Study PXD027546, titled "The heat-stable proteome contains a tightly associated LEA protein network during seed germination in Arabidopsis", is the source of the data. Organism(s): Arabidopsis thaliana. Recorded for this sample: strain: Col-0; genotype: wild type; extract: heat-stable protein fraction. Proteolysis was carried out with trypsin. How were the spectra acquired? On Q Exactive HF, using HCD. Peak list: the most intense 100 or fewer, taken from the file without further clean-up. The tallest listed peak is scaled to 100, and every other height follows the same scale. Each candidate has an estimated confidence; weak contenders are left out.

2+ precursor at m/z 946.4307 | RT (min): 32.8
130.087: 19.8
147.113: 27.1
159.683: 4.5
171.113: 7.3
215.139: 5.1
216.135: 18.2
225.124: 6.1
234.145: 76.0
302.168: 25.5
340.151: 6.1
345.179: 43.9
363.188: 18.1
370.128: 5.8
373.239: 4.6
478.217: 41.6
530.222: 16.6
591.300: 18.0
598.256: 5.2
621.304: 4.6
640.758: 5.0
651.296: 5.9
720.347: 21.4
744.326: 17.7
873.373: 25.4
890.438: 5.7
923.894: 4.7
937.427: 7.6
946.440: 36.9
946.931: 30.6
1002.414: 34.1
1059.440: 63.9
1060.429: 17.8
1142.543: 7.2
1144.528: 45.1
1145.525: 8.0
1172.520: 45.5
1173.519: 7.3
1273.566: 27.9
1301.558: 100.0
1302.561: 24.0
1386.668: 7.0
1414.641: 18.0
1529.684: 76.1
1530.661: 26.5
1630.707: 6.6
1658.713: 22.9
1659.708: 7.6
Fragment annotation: 1301.558 b12 | 1529.684 b14 | 234.145 y2 | 1059.440 b10 | 1172.520 b11 | 1144.528 a11 | 345.179 y3-H2O | 478.217 y4 | 1002.414 b9 | 1273.566 a12 | 147.113 y1 | 873.373 b8 | 1302.561 b12 isotope | 1658.713 b15 | 720.347 y6 | 130.087 y1-NH3 | 216.135 y2-H2O | 363.188 y3 | 1414.641 b13 | 591.300 y5 | 744.326 b7 | 530.222 b10^2 | 1145.525 a11 isotope | 1659.708 b15 isotope | 937.427 p-H2O^2 | 1173.519 b11 isotope | 171.113 internal-GI | 651.296 b12^2 | 890.438 y8 | 598.256 b6-NH3
Top hit: [+57.0215]-SGGERAEEEGIEIDESK, outside chance, 35% or SGGE[+57.0215]RAEEEGIEIDESK, outside chance, 20% or SGGERAE[+57.0215]EEGIEIDESK, outside chance, 10%
Same sequence; the site is what is uncertain.